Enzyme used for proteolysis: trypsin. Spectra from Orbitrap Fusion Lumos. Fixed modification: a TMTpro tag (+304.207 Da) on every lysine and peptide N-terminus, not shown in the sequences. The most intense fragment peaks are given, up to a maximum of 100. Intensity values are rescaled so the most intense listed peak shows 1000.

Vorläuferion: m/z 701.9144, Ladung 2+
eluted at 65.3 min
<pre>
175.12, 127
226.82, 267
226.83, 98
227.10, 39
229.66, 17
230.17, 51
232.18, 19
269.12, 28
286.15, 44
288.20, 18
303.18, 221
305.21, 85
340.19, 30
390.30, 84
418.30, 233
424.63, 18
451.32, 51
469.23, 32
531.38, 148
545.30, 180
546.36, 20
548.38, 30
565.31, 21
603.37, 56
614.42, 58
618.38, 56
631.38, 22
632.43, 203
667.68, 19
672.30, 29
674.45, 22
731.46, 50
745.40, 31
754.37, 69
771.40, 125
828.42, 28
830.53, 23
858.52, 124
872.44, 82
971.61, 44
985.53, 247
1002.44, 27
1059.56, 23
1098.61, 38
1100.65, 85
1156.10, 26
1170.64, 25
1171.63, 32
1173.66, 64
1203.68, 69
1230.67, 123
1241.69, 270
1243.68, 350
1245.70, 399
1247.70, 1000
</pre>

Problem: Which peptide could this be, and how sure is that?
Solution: ILTPELEQR (confident, 99%)

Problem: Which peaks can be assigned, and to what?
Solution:
* 175.12 = y1
* 303.18 = y2
* 545.30 = y4
* 771.40 = y6
* 872.44 = y7
* 985.53 = y8
* 418.30 = b1
* 531.38 = b2
* 632.43 = b3
* 858.52 = b5
* 971.61 = b6
* 1100.65 = b7
* 286.15 = y2-NH3
* 754.37 = y6-NH3
* 614.42 = b3-H2O
* 390.30 = a1
* 830.53 = a5
* 340.19 = internal PEL
* 469.23 = internal PELE
* 305.21 = intact tag

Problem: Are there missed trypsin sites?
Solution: There are none.

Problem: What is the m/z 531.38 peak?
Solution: At m/z 531.38 the ion is b2, which denotes the first 2 residues (IL), charge 1+.

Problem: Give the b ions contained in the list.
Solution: b1, b2, b3, b5, b6 and b7.